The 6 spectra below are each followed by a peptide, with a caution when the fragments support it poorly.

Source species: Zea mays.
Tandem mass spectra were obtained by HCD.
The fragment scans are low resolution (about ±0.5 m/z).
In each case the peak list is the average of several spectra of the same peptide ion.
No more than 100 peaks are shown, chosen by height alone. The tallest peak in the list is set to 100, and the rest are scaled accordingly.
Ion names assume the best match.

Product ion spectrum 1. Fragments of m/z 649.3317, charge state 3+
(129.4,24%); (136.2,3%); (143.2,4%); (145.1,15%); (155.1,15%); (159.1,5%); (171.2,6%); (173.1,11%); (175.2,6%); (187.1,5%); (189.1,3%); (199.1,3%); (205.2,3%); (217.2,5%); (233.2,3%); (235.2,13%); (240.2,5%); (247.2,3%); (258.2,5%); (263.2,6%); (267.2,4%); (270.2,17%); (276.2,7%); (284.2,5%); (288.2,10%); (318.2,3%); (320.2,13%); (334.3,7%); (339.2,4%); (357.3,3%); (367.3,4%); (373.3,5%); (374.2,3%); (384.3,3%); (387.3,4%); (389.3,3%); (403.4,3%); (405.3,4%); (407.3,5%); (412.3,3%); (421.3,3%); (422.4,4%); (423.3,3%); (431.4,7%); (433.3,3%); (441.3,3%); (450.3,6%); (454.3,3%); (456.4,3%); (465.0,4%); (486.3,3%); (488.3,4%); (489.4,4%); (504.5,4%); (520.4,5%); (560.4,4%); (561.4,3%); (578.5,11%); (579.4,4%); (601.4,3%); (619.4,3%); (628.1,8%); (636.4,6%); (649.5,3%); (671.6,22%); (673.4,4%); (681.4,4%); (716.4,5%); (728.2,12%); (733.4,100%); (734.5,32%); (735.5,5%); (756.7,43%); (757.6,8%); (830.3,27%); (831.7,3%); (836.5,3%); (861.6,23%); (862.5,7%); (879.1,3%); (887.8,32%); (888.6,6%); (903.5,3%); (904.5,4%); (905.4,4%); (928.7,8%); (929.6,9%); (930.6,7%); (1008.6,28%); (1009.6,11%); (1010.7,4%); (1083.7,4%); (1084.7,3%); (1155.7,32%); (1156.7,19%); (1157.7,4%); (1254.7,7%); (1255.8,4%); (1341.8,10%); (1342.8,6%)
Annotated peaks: 175.2 is y1 +R, 450.3 is y3 +QF, 636.4 is y5 +GE, 733.4 is y6 +P, 861.6 is y7 +K, 1008.6 is y8 +F, 1155.7 is y9 +F, 578.5 is y9²⁺, 1254.7 is y10 +V, 1341.8 is y11 +S, 671.6 is y11²⁺, 728.2 is y12²⁺ +L, 756.7 is y13²⁺ +G, 830.3 is y14²⁺ +F, 887.8 is y15²⁺ +D, 173.1 is b2 +AT, 288.2 is b3 +D, 433.3 is y3-NH3, 716.4 is y6-NH3, 270.2 is b3-H2O, 734.5 is y6+i, 862.5 is y7+i, 1009.6 is y8+i, 1156.7 is y9+i, 1255.8 is y10+i, 1342.8 is y11+i
Proposed sequence: ATDFGLSVFFKPGEQFR
Reliability: almost certain, 99%

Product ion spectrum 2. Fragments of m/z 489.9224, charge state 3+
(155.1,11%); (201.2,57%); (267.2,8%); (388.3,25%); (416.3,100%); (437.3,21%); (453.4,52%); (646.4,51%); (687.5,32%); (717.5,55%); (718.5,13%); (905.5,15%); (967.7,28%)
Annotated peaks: 416.3 is y4, 437.3 is b4, 687.5 is b6 +HL, 905.5 is b8 +AM(ox), 453.4 is b8²⁺
Proposed sequence: ADLHHLAM(ox)FLAGR
Reliability: highly likely, 90%

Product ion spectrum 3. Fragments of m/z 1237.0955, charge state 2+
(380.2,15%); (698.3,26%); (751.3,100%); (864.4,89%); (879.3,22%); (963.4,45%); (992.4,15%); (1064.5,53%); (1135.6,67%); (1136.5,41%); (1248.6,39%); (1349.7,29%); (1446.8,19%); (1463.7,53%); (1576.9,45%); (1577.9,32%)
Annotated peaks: 751.3 is y7, 864.4 is y8 +L, 963.4 is y9 +V, 1064.5 is y10 +T, 1135.6 is y11 +A, 1248.6 is y12 +L, 1349.7 is y13 +T, 1463.7 is y14 +N, 1576.9 is y15 +L, 1446.8 is y14-NH3, 879.3 is b7-H2O, 992.4 is b8-H2O, 1136.5 is y11+i, 1577.9 is y15+i
Proposed sequence: EQM(ox)IDTYLNTLATVLGSMEEAK
Reliability: highly likely, 90%

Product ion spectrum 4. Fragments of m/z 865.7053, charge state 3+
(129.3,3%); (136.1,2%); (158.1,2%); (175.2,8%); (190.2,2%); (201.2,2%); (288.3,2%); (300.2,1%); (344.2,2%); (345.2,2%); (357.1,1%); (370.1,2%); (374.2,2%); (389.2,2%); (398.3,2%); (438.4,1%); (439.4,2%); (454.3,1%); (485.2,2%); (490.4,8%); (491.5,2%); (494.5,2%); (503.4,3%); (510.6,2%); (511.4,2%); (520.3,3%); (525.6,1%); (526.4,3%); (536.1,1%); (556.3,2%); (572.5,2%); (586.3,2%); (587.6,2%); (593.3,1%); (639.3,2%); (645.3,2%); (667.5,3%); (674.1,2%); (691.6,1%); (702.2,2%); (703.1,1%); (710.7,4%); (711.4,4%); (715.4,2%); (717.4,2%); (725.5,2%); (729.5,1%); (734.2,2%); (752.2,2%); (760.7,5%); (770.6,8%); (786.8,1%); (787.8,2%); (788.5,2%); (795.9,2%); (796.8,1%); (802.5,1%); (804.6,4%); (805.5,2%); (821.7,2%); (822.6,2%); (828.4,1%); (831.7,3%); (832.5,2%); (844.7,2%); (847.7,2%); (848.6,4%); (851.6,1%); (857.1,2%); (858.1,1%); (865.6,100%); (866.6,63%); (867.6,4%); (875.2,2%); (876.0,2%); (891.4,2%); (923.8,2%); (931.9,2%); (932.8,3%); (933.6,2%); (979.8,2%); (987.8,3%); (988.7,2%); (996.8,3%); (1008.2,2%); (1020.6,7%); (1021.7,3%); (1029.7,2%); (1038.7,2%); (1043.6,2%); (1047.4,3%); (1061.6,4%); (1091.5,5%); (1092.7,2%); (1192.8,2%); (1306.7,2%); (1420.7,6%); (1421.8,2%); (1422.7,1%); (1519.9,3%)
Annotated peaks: 175.2 is y1 +R, 389.2 is y3 +VD, 520.3 is y4 +M, 667.5 is y5 +F, 804.6 is y6 +H, 1020.6 is y8 +SE, 1091.5 is y9 +A, 1192.8 is y10 +T, 1306.7 is y11 +N, 1420.7 is y12 +N, 710.7 is y12²⁺, 1519.9 is y13 +V, 760.7 is y13²⁺, 795.9 is y14²⁺ +A, 831.7 is y15²⁺ +A, 875.2 is y16²⁺ +S, 931.9 is y17²⁺ +N, 996.8 is y18²⁺ +E, 1047.4 is y19²⁺ +T, 788.5 is b16²⁺, 300.2 is b3-H2O, 357.1 is b4-H2O, 485.2 is b5-H2O, 586.3 is b6-H2O, 715.4 is b7-H2O, 1029.7 is b20-H2O²⁺, 805.5 is y6+i, 1021.7 is y8+i, 1092.7 is y9+i, 1421.8 is y12+i
Proposed sequence: DSN(deam)GQTENSAAVNNTASEHFMVDR
Reliability: about even, 45%
Competing matches: DSNGQTEN(deam)SAAVNNTASEHFMVDR [less likely, 30%]; DSNGQ(deam)TENSAAVNNTASEHFMVDR [less likely, 15%]
Too few site-determining ions to place the modification firmly.

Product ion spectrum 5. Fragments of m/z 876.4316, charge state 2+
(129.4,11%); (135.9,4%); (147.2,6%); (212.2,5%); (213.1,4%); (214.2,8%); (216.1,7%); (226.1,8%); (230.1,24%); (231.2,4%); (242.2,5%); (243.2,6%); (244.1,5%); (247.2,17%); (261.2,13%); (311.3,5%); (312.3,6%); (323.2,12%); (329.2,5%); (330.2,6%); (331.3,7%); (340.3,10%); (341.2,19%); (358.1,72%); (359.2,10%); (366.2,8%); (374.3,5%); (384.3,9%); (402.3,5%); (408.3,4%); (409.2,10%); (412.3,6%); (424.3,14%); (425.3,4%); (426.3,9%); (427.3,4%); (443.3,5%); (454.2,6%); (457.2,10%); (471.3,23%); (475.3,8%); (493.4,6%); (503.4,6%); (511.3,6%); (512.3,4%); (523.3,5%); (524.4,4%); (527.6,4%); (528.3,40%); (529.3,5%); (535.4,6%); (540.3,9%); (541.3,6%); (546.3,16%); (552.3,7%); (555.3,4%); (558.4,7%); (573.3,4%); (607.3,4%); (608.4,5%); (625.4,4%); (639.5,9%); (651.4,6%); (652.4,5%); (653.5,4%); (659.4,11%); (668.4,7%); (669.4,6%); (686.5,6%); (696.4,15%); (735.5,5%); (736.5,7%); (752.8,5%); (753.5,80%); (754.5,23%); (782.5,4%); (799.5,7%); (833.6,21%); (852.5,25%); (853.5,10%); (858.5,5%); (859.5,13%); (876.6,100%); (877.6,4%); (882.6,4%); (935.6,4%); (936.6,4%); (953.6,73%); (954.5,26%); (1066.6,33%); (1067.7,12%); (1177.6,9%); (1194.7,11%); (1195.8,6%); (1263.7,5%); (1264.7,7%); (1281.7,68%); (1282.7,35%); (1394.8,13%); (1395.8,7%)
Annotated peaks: 147.2 is y1 +K, 261.2 is y2 +N, 424.3 is y3 +Y, 552.3 is y4 +Q, 639.5 is y5 +S, 696.4 is y6 +G, 753.5 is y7 +G, 852.5 is y8 +V, 953.6 is y9 +T, 1066.6 is y10 +I, 1194.7 is y11 +Q, 1281.7 is y12 +S, 1394.8 is y13 +I, 230.1 is b2 +DN, 358.1 is b3 +Q, 471.3 is b4 +I, 558.4 is b5 +S, 686.5 is b6 +Q, 799.5 is b7 +I, 243.2 is y2-H2O, 535.4 is y4-NH3, 735.5 is y7-H2O, 736.5 is y7-NH3, 935.6 is y9-H2O, 1177.6 is y11-NH3, 1263.7 is y12-H2O, 1264.7 is y12-NH3, 212.2 is b2-H2O, 340.3 is b3-H2O, 341.2 is b3-NH3, 454.2 is b4-NH3, 540.3 is b5-H2O, 668.4 is b6-H2O, 782.5 is b7-NH3, 882.6 is b8-H2O, 330.2 is a3, 443.3 is a4, 359.2 is b3+i, 425.3 is y3+i, 754.5 is y7+i, 853.5 is y8+i, 954.5 is y9+i, 1067.7 is y10+i, 1195.8 is y11+i, 1282.7 is y12+i, 1395.8 is y13+i
Proposed sequence: DNQISQITVGGSQYNK
Reliability: almost certain, 99%

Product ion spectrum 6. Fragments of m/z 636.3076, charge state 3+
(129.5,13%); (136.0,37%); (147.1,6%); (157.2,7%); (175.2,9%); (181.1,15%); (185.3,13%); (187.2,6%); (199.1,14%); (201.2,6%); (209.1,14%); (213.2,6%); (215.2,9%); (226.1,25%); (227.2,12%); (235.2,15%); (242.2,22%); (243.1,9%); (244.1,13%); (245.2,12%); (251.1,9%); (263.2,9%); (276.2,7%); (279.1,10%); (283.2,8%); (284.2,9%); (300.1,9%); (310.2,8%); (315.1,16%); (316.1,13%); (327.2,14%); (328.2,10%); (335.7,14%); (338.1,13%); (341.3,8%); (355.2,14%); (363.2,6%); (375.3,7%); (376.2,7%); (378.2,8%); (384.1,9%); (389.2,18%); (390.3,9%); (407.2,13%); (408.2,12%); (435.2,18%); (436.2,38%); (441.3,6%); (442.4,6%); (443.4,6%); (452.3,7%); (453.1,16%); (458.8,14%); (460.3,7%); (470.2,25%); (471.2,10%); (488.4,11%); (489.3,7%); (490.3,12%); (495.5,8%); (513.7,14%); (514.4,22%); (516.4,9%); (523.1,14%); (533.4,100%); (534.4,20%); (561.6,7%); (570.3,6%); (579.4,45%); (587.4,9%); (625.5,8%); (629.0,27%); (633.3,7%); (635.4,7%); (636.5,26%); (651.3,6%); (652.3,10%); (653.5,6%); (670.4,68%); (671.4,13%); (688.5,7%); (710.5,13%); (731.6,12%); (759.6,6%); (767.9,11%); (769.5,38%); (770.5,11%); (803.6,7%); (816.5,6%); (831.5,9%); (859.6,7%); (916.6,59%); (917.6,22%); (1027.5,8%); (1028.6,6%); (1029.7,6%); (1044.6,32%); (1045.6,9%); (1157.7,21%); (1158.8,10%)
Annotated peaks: 175.2 is y1 +R, 436.2 is y3 +FN, 533.4 is y4 +P, 670.4 is y5 +H, 335.7 is y5²⁺, 769.5 is y6 +V, 916.6 is y7 +F, 458.8 is y7²⁺, 1044.6 is y8 +Q, 523.1 is y8²⁺, 1157.7 is y9 +L, 579.4 is y9²⁺, 629.0 is y10²⁺ +V, 710.5 is y11²⁺ +Y, 767.9 is y12²⁺ +D, 651.3 is b5, 157.2 is y1-H2O, 516.4 is y4-NH3, 226.1 is b2-H2O, 355.2 is b3-H2O, 470.2 is b4-H2O, 633.3 is b5-H2O, 136.0 is Y immonium, 534.4 is y4+i, 671.4 is y5+i, 770.5 is y6+i, 917.6 is y7+i, 1045.6 is y8+i, 1158.8 is y9+i
Proposed sequence: ENEDYVLQFVHPFNR
Reliability: almost certain, 99%